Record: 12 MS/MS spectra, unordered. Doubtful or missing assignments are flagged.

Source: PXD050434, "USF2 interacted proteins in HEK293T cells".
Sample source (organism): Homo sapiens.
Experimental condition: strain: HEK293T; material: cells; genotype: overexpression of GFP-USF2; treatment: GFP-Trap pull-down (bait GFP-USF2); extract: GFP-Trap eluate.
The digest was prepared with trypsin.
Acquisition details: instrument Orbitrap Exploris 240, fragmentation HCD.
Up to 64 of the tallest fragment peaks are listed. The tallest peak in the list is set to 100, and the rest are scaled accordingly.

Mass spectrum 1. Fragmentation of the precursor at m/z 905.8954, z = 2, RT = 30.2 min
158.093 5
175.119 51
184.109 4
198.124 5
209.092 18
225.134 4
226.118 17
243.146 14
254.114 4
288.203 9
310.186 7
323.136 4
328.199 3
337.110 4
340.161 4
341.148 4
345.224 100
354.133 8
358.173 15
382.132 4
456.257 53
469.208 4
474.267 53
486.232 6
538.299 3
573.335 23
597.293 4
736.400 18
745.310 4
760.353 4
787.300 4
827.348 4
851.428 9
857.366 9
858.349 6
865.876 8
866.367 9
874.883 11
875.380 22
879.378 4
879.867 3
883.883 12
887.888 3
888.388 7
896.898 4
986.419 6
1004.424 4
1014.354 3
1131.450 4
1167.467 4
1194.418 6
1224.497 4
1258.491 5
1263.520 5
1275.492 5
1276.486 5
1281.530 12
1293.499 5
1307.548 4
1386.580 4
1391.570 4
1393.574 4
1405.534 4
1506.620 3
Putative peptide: NKDQGTYEDYVEGLR with an aluminium ion in place of three protons (+23.958 Da) (unlocalised), probability 90%
Protein: Myosin light polypeptide 6 (MYL6, P60660) | Protein's organism: Homo sapiens
Identified fragments: {"y1-NH3": 158.093, "y1": 175.119, "b2-H2O": 225.134, "b2-NH3": 226.118, "b2": 243.146, "y2": 288.203, "y3-NH3": 328.199, "b3-H2O": 340.161, "b3-NH3": 341.148, "y3": 345.224, "b3": 358.173, "y4-H2O": 456.257, "b4-NH3": 469.208, "y4": 474.267, "b4": 486.232, "y5": 573.335, "y6": 736.400, "y7-H2O": 857.366, "y7-NH3": 858.349, "y7": 875.380, "precursor-H2O++": 896.898, "y8-H2O": 986.419, "y8": 1004.424, "y11-H2O": 1307.548}

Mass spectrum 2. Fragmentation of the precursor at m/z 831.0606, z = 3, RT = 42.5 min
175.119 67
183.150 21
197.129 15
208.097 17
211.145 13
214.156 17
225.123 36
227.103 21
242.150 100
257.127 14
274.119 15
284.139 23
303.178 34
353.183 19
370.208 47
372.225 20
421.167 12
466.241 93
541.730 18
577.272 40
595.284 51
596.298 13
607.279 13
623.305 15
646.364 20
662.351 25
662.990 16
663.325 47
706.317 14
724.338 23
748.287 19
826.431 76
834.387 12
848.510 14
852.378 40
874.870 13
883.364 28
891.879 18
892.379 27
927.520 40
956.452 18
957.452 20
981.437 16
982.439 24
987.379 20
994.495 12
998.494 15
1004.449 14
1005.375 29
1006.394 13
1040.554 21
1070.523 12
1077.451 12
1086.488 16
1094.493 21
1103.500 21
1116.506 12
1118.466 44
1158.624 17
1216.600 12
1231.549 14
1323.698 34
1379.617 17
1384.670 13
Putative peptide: LQQLFNHTMFILEQEEYQR, carrying an aluminium ion in place of three protons (+23.958 Da) at an undetermined site, probability 90%
Identified fragments: {"y1": 175.119, "a2": 214.156, "b2-NH3": 225.123, "b2": 242.150, "int(QQ)": 257.127, "y2": 303.178, "b3-NH3": 353.183, "b3": 370.208, "y3": 466.241, "y4-H2O": 577.272, "y4": 595.284, "y9-H2O++": 607.279, "y5-H2O": 706.317, "y6": 852.378, "y7-H2O": 987.379, "y7": 1005.375, "b17-NH3++": 1086.488, "y17-H2O++": 1116.506, "y8": 1118.466, "y9": 1231.549}

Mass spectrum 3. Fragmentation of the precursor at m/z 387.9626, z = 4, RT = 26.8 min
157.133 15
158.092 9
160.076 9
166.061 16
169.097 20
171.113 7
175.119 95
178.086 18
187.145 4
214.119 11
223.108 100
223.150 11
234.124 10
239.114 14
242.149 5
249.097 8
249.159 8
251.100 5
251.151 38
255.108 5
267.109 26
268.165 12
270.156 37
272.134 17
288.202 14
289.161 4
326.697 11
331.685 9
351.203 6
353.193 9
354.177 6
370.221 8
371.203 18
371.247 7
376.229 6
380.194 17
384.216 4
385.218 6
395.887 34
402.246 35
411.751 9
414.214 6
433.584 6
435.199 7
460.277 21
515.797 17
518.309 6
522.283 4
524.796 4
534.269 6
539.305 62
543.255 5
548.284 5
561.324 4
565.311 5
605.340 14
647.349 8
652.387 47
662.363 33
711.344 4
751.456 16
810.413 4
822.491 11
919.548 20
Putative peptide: SYLHEPAVLHNLR, probability 99%
Theoretical neutral mass: 1547.8209 Da | Precursor mass error: +0.3 ppm | Share of listed intensity explained: 72% | Peptide ends: one end was not made by the enzyme
Identified fragments: {"y1-NH3": 158.092, "int(PA)": 169.097, "int(AV)": 171.113, "y1": 175.119, "a2": 223.108, "int(HE-CO)": 239.114, "int(HE-H2O)": 249.097, "b2": 251.100, "int(LH)": 251.151, "int(HE)": 267.109, "int(PAV)": 268.165, "y4++": 270.156, "y2": 288.202, "y5++": 326.697, "y6++": 376.229, "int(LHE)": 380.194, "y3-NH3": 385.218, "y10+++": 395.887, "y3": 402.246, "y7++": 411.751, "int(YLH)": 414.214, "y11+++": 433.584, "int(HEPA)": 435.199, "y8++": 460.277, "y9-H2O++": 515.797, "int(PAVLH)": 518.309, "y4-NH3": 522.283, "y9++": 524.796, "y4": 539.305, "int(YLHE)": 543.255, "y5": 652.387, "y6": 751.456, "y7": 822.491, "y8": 919.548}

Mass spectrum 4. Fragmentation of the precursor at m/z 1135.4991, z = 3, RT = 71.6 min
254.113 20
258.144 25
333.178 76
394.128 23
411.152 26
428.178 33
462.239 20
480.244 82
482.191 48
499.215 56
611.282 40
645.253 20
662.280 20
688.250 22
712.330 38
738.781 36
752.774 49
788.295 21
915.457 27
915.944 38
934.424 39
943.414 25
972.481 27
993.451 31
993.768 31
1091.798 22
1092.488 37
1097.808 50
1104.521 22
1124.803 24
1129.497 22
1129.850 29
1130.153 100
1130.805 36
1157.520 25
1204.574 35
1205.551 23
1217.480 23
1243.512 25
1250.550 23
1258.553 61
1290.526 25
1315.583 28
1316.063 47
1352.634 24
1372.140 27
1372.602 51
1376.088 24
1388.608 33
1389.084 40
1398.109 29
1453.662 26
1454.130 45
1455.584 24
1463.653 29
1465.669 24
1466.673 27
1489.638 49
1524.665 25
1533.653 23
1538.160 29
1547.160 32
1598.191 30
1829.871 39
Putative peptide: NPTDAYLDAMM[Oxidation]NEAPGPINFTMFLTMFGEK plus a sodium ion in place of a proton (+21.982 Da), site not determined, probability 20% / NPTDAYLDAM[Oxidation]MNEAPGPINFTMFLTMFGEK plus a sodium ion in place of a proton (+21.982 Da), site not determined, probability 20%
Identified fragments under the best match: {"y2-H2O": 258.144, "y3": 333.178, "b4-NH3": 411.152, "b4": 428.178, "y4-H2O": 462.239, "y4": 480.244, "b5-NH3": 482.191, "b5": 499.215, "y5": 611.282, "b6-NH3": 645.253, "b6": 662.280, "y6": 712.330, "y16++": 915.457, "b9-H2O": 943.414, "y8": 972.481, "b10": 1092.488, "precursor-H2O+++": 1129.497, "precursor-NH3+++": 1129.850, "y10": 1204.574, "y23++": 1315.583, "y24++": 1372.140, "y25++": 1453.662, "y12": 1465.669, "y12 isotope": 1466.673, "y27-NH3++": 1538.160, "y16": 1829.871}

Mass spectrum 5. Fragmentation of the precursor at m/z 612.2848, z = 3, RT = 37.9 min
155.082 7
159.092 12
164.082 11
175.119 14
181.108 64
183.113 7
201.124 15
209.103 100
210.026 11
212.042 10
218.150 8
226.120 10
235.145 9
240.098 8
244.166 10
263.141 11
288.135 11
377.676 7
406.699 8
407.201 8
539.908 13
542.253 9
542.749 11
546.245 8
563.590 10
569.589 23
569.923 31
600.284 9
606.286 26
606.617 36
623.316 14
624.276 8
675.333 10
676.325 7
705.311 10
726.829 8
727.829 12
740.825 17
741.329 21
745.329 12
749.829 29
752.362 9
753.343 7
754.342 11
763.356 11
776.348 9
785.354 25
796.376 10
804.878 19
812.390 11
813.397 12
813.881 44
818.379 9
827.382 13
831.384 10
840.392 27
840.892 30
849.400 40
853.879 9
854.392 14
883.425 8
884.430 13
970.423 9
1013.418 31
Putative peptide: HATALEELSEQLEQAK with a calcium ion in place of two protons (+37.947 Da) (unlocalised), probability 90%
Protein: Myosin-10 (MYH10, P35580) | Protein's organism: Homo sapiens
Identified fragments: {"a2": 181.108, "y2-NH3": 201.124, "b2": 209.103, "y2": 218.150, "y6++": 377.676, "y9++": 542.253, "precursor-H2O+++": 606.286, "precursor-NH3+++": 606.617, "b6": 623.316, "b13++": 745.329, "b7": 752.362, "y6": 754.342, "y13++": 763.356, "y14-H2O++": 804.878, "y14++": 813.881, "y15-H2O++": 840.392, "y15-NH3++": 840.892, "y15++": 849.400, "y8": 970.423}

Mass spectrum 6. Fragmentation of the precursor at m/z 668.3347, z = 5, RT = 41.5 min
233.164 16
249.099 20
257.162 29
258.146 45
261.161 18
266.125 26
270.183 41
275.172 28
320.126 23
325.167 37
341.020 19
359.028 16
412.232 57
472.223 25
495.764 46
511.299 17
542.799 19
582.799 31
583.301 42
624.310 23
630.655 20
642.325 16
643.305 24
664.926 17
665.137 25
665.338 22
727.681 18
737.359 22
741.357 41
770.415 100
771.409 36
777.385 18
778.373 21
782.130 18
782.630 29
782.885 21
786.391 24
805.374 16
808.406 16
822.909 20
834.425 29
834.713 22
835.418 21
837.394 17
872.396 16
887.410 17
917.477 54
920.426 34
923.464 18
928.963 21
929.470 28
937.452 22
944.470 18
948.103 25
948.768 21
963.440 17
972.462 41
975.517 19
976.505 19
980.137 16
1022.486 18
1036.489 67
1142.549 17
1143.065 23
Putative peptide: LVGILDILDEENRLPQPSDQHFTSAVHQK with a calcium ion in place of two protons (+37.947 Da) (unlocalised), probability 40%
Identified fragments: {"y2-H2O": 257.162, "y2-NH3": 258.146, "b3": 270.183, "y2": 275.172, "y3": 412.232, "y4": 511.299, "y10-H2O++": 582.799, "y10-NH3++": 583.301, "precursor-NH3^5": 664.926, "y13++": 741.357, "y7": 770.415, "y14++": 805.374, "y8": 917.477, "b16++": 928.963, "b16++ isotope": 929.470, "y24+++": 948.103, "b20++": 1142.549}

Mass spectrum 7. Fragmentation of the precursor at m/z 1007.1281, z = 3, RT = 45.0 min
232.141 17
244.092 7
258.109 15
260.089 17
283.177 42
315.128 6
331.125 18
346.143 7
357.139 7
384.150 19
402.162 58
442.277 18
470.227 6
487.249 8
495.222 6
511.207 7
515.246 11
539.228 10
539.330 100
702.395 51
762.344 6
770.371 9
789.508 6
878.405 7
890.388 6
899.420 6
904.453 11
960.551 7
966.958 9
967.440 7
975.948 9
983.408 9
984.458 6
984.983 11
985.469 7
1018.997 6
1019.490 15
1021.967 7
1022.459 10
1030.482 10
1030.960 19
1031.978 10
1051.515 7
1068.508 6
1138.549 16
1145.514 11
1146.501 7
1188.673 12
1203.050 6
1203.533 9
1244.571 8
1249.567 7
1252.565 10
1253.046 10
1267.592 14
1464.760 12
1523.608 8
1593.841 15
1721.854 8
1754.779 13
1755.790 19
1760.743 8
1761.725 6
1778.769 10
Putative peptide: SGDAAIVDMVPGKPMC[Carbamidomethyl]VESFSDYPPLGR + an aluminium ion in place of three protons (+23.958 Da) (site open), probability 90%
Identified fragments: {"y2": 232.141, "int(GDA)": 244.092, "int(DAA)": 258.109, "b3": 260.089, "int(PGK)": 283.177, "int(GDAA)": 315.128, "b4": 331.125, "b5-H2O": 384.150, "b5": 402.162, "y4": 442.277, "a6": 487.249, "b6": 515.246, "y5": 539.330, "y6": 702.395, "y8": 904.453, "b10": 983.408, "y18++": 1018.997, "y9": 1051.515, "y19++": 1068.508, "y10": 1138.549, "y21++": 1203.533, "y22-NH3++": 1244.571, "y11-H2O": 1249.567, "y22++": 1253.046, "y11": 1267.592, "y15": 1754.779, "y15 isotope": 1755.790}

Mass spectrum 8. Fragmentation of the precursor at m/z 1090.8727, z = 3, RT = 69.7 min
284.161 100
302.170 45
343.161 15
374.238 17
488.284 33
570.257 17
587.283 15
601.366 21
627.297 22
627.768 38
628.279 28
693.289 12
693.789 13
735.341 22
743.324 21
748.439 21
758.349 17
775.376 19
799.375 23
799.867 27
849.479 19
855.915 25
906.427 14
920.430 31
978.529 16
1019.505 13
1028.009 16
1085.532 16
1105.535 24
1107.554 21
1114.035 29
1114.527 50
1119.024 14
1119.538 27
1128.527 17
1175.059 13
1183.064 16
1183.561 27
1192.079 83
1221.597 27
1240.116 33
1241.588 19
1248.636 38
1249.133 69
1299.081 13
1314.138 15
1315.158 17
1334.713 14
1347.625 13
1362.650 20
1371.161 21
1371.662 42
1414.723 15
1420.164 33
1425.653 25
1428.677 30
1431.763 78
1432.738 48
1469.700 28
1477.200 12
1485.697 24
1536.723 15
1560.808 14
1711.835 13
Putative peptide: unidentified

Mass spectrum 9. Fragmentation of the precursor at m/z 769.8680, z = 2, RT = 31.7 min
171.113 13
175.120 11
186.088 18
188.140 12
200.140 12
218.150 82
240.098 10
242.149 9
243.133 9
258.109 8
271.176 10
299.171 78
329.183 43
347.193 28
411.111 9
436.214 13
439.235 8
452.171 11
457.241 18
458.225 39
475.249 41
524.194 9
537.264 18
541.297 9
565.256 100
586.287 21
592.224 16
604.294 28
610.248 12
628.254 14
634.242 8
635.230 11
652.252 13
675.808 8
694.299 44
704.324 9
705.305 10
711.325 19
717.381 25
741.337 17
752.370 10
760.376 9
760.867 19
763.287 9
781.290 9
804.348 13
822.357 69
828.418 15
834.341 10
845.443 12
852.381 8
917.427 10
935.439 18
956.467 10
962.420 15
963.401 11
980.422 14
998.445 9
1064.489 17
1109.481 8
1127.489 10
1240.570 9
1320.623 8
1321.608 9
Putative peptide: IGQLEEQLEQEAK and an aluminium ion in place of three protons (+23.958 Da), position not fixed by the fragments, probability 90%
Protein: Myosin-10 (MYH10, P35580) | Protein's organism: Homo sapiens
Identified fragments: {"b2": 171.113, "int(GQ)": 186.088, "y2-H2O": 200.140, "y2": 218.150, "int(EQ-H2O)": 240.098, "int(QL)": 242.149, "int(LE)": 243.133, "int(EQ)": 258.109, "a3": 271.176, "b3": 299.171, "y3-H2O": 329.183, "y3": 347.193, "int(E[Cation:Al]EQ)": 411.111, "int(GQLE[Cation:Al])": 452.171, "y4-H2O": 457.241, "y4-NH3": 458.225, "y4": 475.249, "int(QLE[Cation:Al]E)": 524.194, "a5": 537.264, "b5": 565.256, "y5-H2O": 586.287, "y5": 604.294, "y11-H2O++": 675.808, "b6": 694.299, "y12-H2O++": 704.324, "y6": 717.381, "precursor-H2O++": 760.867, "b7-H2O": 804.348, "b7": 822.357, "y7-NH3": 828.418, "y7": 845.443, "b8-H2O": 917.427, "b8": 935.439, "y8-H2O": 956.467, "b9": 1064.489, "y9-H2O": 1109.481, "y9": 1127.489, "y10": 1240.570}

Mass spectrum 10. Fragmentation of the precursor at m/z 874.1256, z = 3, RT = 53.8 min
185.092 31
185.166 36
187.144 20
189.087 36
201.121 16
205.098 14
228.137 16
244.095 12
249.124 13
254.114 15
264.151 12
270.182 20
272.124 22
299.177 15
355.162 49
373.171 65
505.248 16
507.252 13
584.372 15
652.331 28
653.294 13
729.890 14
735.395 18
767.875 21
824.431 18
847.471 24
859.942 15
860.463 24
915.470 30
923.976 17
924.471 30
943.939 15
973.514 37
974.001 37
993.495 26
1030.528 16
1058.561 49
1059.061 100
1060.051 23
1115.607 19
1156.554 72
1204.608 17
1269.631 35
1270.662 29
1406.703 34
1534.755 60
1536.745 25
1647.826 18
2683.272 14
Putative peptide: STTTIGLVQ[Deamidated]ALGAHLYQNVFAC[Carbamidomethyl]VR, probability 90%
Theoretical neutral mass: 2619.3479 Da | Precursor mass error: +2.7 ppm | Share of listed intensity explained: 59% | Protein: C-1-tetrahydrofolate synthase, cytoplasmic (MTHFD1, P11586) | Protein's organism: Homo sapiens
Identified fragments: {"b2": 189.087, "int(GLV)": 270.182, "b3-H2O": 272.124, "b4-H2O": 373.171, "y4": 505.248, "y5": 652.331, "y13++": 767.875, "y14++": 824.431, "y15++": 859.942, "y16++": 924.471, "b10": 973.514, "y17++": 974.001, "y8": 993.495, "y18++": 1030.528, "b20++": 1058.561, "y19++": 1059.061, "y20++": 1115.607, "y9": 1156.554, "y10": 1269.631, "y11": 1406.703, "y13": 1534.755, "y14": 1647.826}

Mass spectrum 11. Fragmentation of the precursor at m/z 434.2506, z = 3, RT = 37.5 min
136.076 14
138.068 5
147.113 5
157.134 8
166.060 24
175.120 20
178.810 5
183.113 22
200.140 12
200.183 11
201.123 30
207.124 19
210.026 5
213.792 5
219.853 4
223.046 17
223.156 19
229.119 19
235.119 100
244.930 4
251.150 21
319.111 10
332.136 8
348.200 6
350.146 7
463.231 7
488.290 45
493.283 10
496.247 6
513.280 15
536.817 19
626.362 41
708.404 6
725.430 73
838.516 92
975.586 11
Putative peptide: LDPHLVLD[Dehydrated]QLR, probability 85%
Theoretical neutral mass: 1299.7299 Da | Precursor mass error: +0.0 ppm | Share of listed intensity explained: 76%
Identified fragments: {"y1": 175.120, "a2": 201.123, "int(PH-CO)": 207.124, "int(HL-CO)": 223.156, "b2": 229.119, "int(PH)": 235.119, "int(HL)": 251.150, "int(DPH)": 350.146, "b4": 463.231, "y8++": 488.290, "y4-NH3": 496.247, "y4": 513.280, "y9++": 536.817, "y5": 626.362, "y6-NH3": 708.404, "y6": 725.430, "y7": 838.516, "y8": 975.586}

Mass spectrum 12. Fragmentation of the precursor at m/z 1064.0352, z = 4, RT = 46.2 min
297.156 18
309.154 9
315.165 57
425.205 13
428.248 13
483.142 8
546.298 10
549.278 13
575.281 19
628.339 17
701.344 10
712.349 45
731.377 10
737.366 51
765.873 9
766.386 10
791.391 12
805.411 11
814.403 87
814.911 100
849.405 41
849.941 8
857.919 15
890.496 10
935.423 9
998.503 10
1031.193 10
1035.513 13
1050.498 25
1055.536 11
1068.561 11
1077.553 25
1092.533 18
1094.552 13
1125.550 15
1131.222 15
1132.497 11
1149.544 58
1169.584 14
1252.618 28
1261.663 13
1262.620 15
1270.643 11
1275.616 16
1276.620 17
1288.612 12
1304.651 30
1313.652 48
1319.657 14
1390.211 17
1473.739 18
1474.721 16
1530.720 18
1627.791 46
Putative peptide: NSLLASYIHYVFRLPN[Deamidated]TYPNSSSPGPGGLGGSVHYATMAR, probability 55% / NSLLASYIHYVFRLPNTYPNSSSPGPGGLGGSVHYATMAR as its M+1 isotope, probability 25%
Identified fragments under the best match: {"b3-H2O": 297.156, "int(PGPG)": 309.154, "b3": 315.165, "y7++": 425.205, "b4": 428.248, "y5": 549.278, "y11++": 575.281, "y6": 712.349, "b7-H2O": 731.377, "y15++": 737.366, "y16++": 765.873, "y17-H2O++": 805.411, "y17++": 814.403, "y17++ isotope": 814.911, "y7": 849.405, "y18++": 857.919, "y30+++": 1031.193, "y9": 1035.513, "y22++": 1050.498, "b18-H2O++": 1068.561, "b18++": 1077.553, "y10": 1092.533, "y32+++": 1131.222, "y11": 1149.544, "b11": 1261.663, "y12": 1262.620, "y26++": 1288.612, "b23-H2O++": 1304.651, "b23++": 1313.652, "y13": 1319.657, "y15": 1473.739, "y16": 1530.720, "y17": 1627.791}